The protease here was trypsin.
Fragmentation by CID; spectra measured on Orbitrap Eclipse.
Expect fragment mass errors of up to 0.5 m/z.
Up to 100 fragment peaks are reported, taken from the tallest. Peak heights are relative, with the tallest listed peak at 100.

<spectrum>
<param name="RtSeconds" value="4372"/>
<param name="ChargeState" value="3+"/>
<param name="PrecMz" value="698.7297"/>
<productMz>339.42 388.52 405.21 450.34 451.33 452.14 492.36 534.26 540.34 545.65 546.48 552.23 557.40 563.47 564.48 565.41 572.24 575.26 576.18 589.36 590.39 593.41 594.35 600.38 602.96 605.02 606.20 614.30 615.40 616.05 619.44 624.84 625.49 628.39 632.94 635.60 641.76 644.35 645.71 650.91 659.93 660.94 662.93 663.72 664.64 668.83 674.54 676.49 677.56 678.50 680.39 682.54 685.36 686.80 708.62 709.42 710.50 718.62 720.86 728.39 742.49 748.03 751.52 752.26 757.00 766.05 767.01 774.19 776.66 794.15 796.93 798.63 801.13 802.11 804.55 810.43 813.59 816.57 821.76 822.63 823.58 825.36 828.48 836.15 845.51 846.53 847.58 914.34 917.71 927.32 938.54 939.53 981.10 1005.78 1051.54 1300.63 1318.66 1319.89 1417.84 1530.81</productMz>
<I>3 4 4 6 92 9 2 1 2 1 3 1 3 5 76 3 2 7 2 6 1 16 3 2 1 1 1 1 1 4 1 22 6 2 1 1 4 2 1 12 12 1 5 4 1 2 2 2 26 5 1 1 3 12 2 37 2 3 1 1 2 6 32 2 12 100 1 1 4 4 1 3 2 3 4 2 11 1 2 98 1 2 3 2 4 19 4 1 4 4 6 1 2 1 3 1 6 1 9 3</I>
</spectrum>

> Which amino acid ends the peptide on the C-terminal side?
It is lysine (K).

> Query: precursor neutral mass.
The expression (m/z − 1.00728) × 3 evaluates to 2093.167 Da.

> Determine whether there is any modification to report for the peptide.
Yes, the peptide carries a TMTpro tag on K18.

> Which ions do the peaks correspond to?
451.33 = y1, 564.48 = y2, 677.56 = y3, 339.42 = y3^2+, 776.66 = y4, 589.36 = y9^2+, 674.54 = y11^2+, 751.52 = y13^2+, 802.11 = y14^2+, 845.51 = y15^2+, 927.32 = y16^2+, 405.21 = b3, 593.41 = b5, 846.53 = b8, 1318.66 = b14, 659.93 = b14^2+, 1417.84 = b15, 709.42 = b15^2+, 1530.81 = b16, 766.05 = b16^2+, 822.63 = b17^2+, 546.48 = y2-H2O, 742.49 = y13-H2O^2+, 575.26 = b5-H2O, 828.48 = b8-H2O, 450.34 = b9-H2O^2+, 650.91 = b14-H2O^2+, 757.00 = b16-H2O^2+, 813.59 = b17-H2O^2+, 452.14 = y1 isotope, 576.18 = b5-H2O isotope, 594.35 = b5 isotope, 678.50 = y3 isotope

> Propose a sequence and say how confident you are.
LQYSTPGVAGDGTAVLIK[+304.2071] - confident